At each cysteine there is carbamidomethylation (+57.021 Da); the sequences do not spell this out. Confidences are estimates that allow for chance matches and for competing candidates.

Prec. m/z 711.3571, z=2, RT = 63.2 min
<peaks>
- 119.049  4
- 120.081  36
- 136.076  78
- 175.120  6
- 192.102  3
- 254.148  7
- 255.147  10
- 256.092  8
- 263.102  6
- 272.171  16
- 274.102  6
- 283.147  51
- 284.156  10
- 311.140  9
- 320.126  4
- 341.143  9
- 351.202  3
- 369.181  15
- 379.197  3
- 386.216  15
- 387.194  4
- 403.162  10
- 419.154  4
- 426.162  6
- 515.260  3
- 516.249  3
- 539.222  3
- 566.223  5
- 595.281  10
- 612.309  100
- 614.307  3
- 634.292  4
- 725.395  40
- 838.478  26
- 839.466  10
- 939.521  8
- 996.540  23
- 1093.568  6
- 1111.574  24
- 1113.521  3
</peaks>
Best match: YFDGTIIPENPR
Confidence: 99%
Modifications: none
Error: +0.7 ppm
Explained intensity: 87%
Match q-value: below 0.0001
Protein match: Alanine--tRNA ligase (alaS, Q04JW5)
Taxon: Streptococcus pneumoniae
Observed mass: 1420.700 Da
Order not fixed by the main ion series: Y1-F2
Peak identities: F immonium = 120.08; Y immonium = 136.08; y1+ = 175.12; y2-NH3+ = 255.15; int(DGT-H2O) = 256.09; int(FD) = 263.10; y2+ = 272.17; int(DGT) = 274.10; a2+ = 283.15; b2+ = 311.14; int(FDG) = 320.13; int(PEN) = 341.14; y3-NH3+ = 369.18; y3+ = 386.22; b3+ = 426.16; y4+ = 515.26; b5-H2O+ = 566.22; y5-NH3+ = 595.28; y5+ = 612.31; y6+ = 725.40; y7+ = 838.48; y8+ = 939.52; y9+ = 996.54; y10-H2O+ = 1093.57; y10+ = 1111.57

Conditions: Species in the dataset: Streptococcus pneumoniae TIGR4 and Streptococcus pneumoniae D39. Conditions of this sample: strain: D39; genotype: wild type; material: cell lysate; extract: size-exclusion fractions 4-5, >10 kDa, SDS-PAGE band. Proteolytic enzyme: trypsin. Spectrometer: Q Exactive HF.